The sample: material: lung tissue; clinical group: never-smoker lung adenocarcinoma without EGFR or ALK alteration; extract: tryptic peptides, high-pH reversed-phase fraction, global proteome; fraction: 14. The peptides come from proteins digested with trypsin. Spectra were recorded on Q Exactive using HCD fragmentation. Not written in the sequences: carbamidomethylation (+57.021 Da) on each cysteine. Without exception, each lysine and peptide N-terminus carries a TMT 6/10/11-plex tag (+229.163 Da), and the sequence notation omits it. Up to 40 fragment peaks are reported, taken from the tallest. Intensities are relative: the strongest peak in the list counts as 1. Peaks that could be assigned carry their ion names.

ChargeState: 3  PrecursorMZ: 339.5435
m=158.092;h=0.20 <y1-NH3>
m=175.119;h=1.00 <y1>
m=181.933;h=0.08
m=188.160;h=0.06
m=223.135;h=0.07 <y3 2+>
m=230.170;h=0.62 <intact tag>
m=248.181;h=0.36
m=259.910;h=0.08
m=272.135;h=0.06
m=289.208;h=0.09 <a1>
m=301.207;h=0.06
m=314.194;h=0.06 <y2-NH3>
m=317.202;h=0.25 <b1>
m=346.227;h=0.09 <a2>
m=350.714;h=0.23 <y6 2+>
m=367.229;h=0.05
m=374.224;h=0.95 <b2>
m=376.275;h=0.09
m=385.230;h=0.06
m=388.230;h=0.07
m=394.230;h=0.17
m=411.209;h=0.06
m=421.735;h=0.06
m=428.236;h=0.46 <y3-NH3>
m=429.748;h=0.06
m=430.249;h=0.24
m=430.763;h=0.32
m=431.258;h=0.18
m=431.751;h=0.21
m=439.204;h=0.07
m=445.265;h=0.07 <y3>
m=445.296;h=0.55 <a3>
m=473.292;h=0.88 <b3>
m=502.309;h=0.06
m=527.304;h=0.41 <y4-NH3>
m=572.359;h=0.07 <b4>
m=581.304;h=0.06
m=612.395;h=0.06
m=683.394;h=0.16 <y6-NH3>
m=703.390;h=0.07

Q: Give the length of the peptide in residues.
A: Residue count: 7.

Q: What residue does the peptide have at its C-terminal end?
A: R, arginine.

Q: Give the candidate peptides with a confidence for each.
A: SGVVNRR
Confidence: 95%
Runners-up: none close

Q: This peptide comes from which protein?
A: Tight junction protein 1 (TJP1, Q07157), residues 144 to 150.

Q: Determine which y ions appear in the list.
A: y1, y3 and y6.

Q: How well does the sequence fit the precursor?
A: theoretical_mz=339.5436; error=-0.3 ppm.

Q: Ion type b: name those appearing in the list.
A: b1, b2, b3 and b4.